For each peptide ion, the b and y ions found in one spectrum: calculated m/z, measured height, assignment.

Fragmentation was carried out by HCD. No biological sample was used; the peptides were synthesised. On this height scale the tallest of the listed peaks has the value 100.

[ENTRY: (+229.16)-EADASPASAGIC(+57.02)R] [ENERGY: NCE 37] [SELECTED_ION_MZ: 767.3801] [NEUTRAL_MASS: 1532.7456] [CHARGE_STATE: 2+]
m/z | I | Annotation
----- | ----- | -----
175.1190 | 36 | y1
335.1496 | 8 | y2
359.2128 | 47 | b1
430.2499 | 17 | b2
505.2551 | 9 | y4
545.2769 | 100 | b3
576.2922 | 8 | y5
616.3140 | 31 | b4
663.3243 | 7 | y6
703.3460 | 60 | b5
734.3614 | 4 | y7
800.3987 | 2 | b6
831.4141 | 40 | y8
871.4359 | 14 | b7
918.4462 | 22 | y9
958.4679 | 12 | b8
989.4833 | 99 | y10
1029.5050 | 8 | b9
1086.5265 | 30 | b10
1104.5103 | 19 | y11
1175.5474 | 35 | y12
1199.6106 | 7 | b11
END

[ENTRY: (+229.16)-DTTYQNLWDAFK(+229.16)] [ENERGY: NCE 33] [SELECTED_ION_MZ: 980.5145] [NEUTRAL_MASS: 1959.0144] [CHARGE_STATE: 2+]
m/z | I | Annotation
----- | ----- | -----
345.1971 | 37 | b1
376.2757 | 51 | y1
446.2448 | 18 | b2
523.3442 | 28 | y2
547.2925 | 27 | b3
594.3813 | 100 | y3
709.4082 | 30 | y4
710.3558 | 21 | b4
838.4144 | 24 | b5
895.4875 | 29 | y5
952.4573 | 25 | b6
1008.5716 | 11 | y6
1065.5414 | 21 | b7
1122.6145 | 12 | y7
1250.6731 | 7 | y8
1251.6207 | 8 | b8
1366.6477 | 21 | b9
1413.7365 | 5 | y9
1437.6848 | 4 | b10
1514.7841 | 2 | y10
1584.7532 | 2 | b11
1615.8318 | 2 | y11
END

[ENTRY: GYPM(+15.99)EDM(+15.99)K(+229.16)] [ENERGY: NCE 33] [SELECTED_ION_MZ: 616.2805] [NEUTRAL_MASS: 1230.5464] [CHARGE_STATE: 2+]
m/z | I | Annotation
----- | ----- | -----
221.0921 | 1 | b2
376.2757 | 4 | y1
457.7117 | 6 | y5 2+
506.2381 | 100 | y6 2+
523.3112 | 7 | y2
638.3381 | 6 | y3
767.3807 | 10 | y4
914.4161 | 2 | y5
1011.4688 | 3 | y6
END

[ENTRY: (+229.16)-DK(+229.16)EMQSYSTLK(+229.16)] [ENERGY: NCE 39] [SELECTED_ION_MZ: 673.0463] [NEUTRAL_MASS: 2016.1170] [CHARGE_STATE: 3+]
m/z | I | Annotation
----- | ----- | -----
345.1971 | 45 | b1
351.7312 | 8 | b2 2+
376.2757 | 100 | y1
416.2525 | 91 | b3 2+
481.7727 | 51 | b4 2+
489.3598 | 48 | y2
545.8020 | 90 | b5 2+
589.3180 | 73 | b6 2+
590.4075 | 40 | y3
670.8497 | 28 | b7 2+
677.4395 | 78 | y4
702.4550 | 4 | b2
714.3657 | 26 | b8 2+
764.8895 | 12 | b9 2+
821.4316 | 6 | b10 2+
831.4976 | 11 | b3
836.9708 | 16 | y10 2+
840.5028 | 23 | y5
927.5349 | 30 | y6
962.5381 | 7 | b4
1055.5934 | 7 | y7
1090.5967 | 7 | b5
1177.6288 | 5 | b6
1186.6339 | 5 | y8
1315.6765 | 3 | y9
END

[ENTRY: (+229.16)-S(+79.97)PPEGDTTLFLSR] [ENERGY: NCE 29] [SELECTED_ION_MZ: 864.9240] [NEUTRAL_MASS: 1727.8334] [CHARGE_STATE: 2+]
m/z | I | Annotation
----- | ----- | -----
175.1190 | 7 | y1
262.1510 | 3 | y2
375.2350 | 2 | y3
397.1686 | 100 | b1
505.2693 | 1 | y9 2+
522.3035 | 3 | y4
618.3170 | 2 | y11 2+
635.3875 | 1 | y5
666.8433 | 15 | y12 2+
720.3167 | 2 | b4
736.4352 | 2 | y6
837.4828 | 23 | y7
892.3651 | 5 | b6
952.5098 | 1 | y8
1009.5313 | 6 | y9
1138.5739 | 2 | y10
1235.6266 | 8 | y11
1332.6794 | 68 | y12
1354.6129 | 1 | b10
END

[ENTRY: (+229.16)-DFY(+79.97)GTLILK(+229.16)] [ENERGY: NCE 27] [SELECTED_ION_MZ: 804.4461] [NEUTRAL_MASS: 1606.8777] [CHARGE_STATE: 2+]
m/z | I | Annotation
----- | ----- | -----
345.1971 | 70 | b1
376.2757 | 100 | y1
489.3598 | 65 | y2
492.2656 | 16 | b2
602.4438 | 22 | y3
715.5280 | 17 | y4
735.2952 | 11 | b3
873.5970 | 13 | y6
893.3644 | 9 | b5
1006.4484 | 12 | b6
1116.6267 | 11 | y7
1119.5325 | 37 | b7
1232.6166 | 39 | b8
1263.6952 | 34 | y8
END

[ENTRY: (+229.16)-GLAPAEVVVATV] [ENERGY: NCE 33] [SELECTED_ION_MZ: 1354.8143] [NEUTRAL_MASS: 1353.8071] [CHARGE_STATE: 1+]
m/z | I | Annotation
----- | ----- | -----
287.1917 | 9 | b1
400.2757 | 39 | b2
471.3128 | 100 | b3
568.3656 | 5 | b4
639.4027 | 20 | b5
768.4453 | 89 | b6
867.5137 | 91 | b7
884.5088 | 2 | y9
966.5822 | 96 | b8
1065.6505 | 60 | b9
1136.6876 | 34 | b10
1237.7354 | 10 | b11
END

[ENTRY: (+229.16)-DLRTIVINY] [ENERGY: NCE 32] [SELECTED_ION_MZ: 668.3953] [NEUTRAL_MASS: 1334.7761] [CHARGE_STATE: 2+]
m/z | I | Annotation
----- | ----- | -----
182.0812 | 8 | y1
296.1241 | 21 | y2
345.1971 | 28 | b1
358.2186 | 7 | b4 2+
409.2082 | 4 | y3
414.7607 | 19 | b5 2+
458.2812 | 3 | b2
464.2949 | 60 | b6 2+
520.8369 | 52 | b7 2+
577.8584 | 100 | b8 2+
614.3823 | 4 | b3
715.4300 | 2 | b4
828.5141 | 11 | b5
878.5094 | 2 | y7
927.5825 | 24 | b6
991.5935 | 50 | y8
1040.6665 | 20 | b7
1154.7095 | 7 | b8
END

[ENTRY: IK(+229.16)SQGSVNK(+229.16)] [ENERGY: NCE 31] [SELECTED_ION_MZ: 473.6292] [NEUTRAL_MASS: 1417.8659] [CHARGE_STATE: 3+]
m/z | I | Annotation
----- | ----- | -----
236.1783 | 6 | b2 2+
279.6943 | 2 | b3 2+
295.1972 | 4 | y3 2+
338.7132 | 1 | y4 2+
343.7236 | 2 | b4 2+
372.2343 | 4 | b5 2+
376.2757 | 29 | y1
415.7503 | 3 | b6 2+
471.3492 | 31 | b2
474.7692 | 47 | y7 2+
490.3187 | 100 | y2
558.3813 | 10 | b3
589.3871 | 27 | y3
653.3982 | 6 | y8 2+
676.4191 | 16 | y4
686.4398 | 8 | b4
733.4406 | 37 | y5
743.4613 | 5 | b5
830.4933 | 9 | b6
948.5312 | 2 | y7
END

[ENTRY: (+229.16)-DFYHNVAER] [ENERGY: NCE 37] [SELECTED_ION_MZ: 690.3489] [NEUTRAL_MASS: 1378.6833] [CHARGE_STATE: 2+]
m/z | I | Annotation
----- | ----- | -----
175.1190 | 100 | y1
304.1616 | 7 | y2
345.1971 | 61 | b1
375.1987 | 7 | y3
396.6975 | 47 | b4 2+
453.7190 | 90 | b5 2+
474.2671 | 10 | y4
492.2656 | 41 | b2
503.2532 | 22 | b6 2+
538.7718 | 11 | b7 2+
588.3100 | 17 | y5
603.2931 | 9 | b8 2+
655.3289 | 81 | b3
725.3689 | 33 | y6
792.3878 | 32 | b4
888.4323 | 30 | y7
906.4307 | 40 | b5
1005.4991 | 18 | b6
1035.5006 | 93 | y8
1076.5363 | 11 | b7
1205.5789 | 25 | b8
END

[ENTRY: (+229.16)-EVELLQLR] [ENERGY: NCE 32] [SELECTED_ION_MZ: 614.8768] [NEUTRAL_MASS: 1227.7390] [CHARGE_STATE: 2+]
m/z | I | Annotation
----- | ----- | -----
175.1190 | 100 | y1
288.2030 | 11 | y2
359.2128 | 58 | b1
416.2616 | 8 | y3
458.2812 | 24 | b2
529.3456 | 10 | y4
587.3238 | 74 | b3
642.4297 | 47 | y5
700.4079 | 95 | b4
771.4723 | 24 | y6
813.4919 | 69 | b5
870.5407 | 48 | y7
941.5505 | 63 | b6
1054.6345 | 23 | b7
END

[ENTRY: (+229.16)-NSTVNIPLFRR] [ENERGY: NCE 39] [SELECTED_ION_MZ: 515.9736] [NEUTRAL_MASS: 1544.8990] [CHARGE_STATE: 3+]
m/z | I | Annotation
----- | ----- | -----
175.1190 | 47 | y1
296.1899 | 2 | y4 2+
331.2201 | 2 | y2
344.2131 | 8 | b1
344.7163 | 59 | y5 2+
401.2583 | 3 | y6 2+
431.2452 | 12 | b2
458.2798 | 3 | y7 2+
478.2885 | 6 | y3
507.8140 | 2 | y8 2+
532.2928 | 57 | b3
558.3378 | 2 | y9 2+
591.3726 | 7 | y4
601.8538 | 5 | y10 2+
631.3613 | 57 | b4
686.4009 | 7 | b10 2+
688.4253 | 58 | y5
745.4042 | 100 | b5
801.5094 | 1 | y6
858.4882 | 10 | b6
915.5523 | 3 | y7
1014.6207 | 1 | y8
END